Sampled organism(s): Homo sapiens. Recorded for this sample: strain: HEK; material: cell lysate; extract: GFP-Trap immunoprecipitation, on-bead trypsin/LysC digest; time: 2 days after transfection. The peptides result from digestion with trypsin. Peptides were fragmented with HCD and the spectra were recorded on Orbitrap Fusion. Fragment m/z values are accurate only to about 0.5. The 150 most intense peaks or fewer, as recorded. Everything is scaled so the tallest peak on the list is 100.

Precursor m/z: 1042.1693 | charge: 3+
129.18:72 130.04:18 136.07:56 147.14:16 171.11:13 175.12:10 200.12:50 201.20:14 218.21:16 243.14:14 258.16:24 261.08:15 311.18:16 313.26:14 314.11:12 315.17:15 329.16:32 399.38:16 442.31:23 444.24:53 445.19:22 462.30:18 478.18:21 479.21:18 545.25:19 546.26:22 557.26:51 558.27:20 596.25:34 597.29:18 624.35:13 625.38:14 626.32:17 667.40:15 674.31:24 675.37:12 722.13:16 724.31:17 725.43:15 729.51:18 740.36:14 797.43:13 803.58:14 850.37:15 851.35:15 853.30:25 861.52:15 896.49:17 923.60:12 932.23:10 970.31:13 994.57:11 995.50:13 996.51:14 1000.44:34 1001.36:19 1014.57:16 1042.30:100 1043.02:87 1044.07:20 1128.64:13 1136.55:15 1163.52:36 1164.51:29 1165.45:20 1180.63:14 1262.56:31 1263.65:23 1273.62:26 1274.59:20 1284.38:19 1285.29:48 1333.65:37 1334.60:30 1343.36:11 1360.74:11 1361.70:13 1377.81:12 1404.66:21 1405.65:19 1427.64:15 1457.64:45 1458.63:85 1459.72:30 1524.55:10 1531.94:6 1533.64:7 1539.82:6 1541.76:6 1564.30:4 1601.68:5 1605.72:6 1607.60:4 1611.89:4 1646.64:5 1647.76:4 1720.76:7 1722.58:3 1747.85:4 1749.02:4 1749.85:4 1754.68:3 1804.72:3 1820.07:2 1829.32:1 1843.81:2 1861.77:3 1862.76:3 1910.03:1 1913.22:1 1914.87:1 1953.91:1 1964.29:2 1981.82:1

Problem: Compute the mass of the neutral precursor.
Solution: M = (m/z − 1.00728) × 3 = 3123.486 Da.

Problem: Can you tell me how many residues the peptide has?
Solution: 27 residues.

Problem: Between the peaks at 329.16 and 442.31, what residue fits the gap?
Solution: Between the peaks lies a gap of 113.15, matching leucine or isoleucine (L/I), for which the residue mass is 113.08.

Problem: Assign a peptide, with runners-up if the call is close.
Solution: AKELDPTNMTYITNQAAVYFEKGDYNK
Confidence: 99%

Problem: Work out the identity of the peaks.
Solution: 129.18 -> y1-H2O, 136.07 -> immonium Y, 557.26 -> b5, 200.12 -> b2, 1333.65 -> y11, 1163.52 -> y9, 596.25 -> y5, 1000.44 -> y8 or b9, 329.16 -> b3, 1262.56 -> y10, 1334.60 -> y11 isotope, 1164.51 -> y9 isotope, 853.30 -> y7, 1263.65 -> y10 isotope, 442.31 -> b4, 1404.66 -> y12, 558.27 -> b5 isotope, 1405.65 -> y12 isotope, 597.29 -> y5 isotope, 896.49 -> b16^2+, 626.32 -> a6, 724.31 -> y6, 147.14 -> y1, 311.18 -> b3-H2O, 667.40 -> y11^2+, 1136.55 -> b20^2+, 261.08 -> y2, 740.36 -> b13^2+, 243.14 -> y2-H2O, 1128.64 -> y19^2+, 932.23 -> b17^2+, 1720.76 -> b15, 1646.64 -> y14, 1647.76 -> y14 isotope, 1749.02 -> y15 isotope, 1747.85 -> y15, 1843.81 -> y16-NH3

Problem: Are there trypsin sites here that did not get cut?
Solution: 2 found, after K2 and K22.

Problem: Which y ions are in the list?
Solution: y1, y2, y5, y6, y7, y9, y10, y11, y12, y14, y15 and y19.

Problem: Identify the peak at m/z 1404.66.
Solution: Peak m/z 1404.66 -> y12: the last 12 residues (AAVYFEKGDYNK), charge 1+.

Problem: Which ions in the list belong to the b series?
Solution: b2, b3, b4, b5, b13, b15, b16, b17 and b20.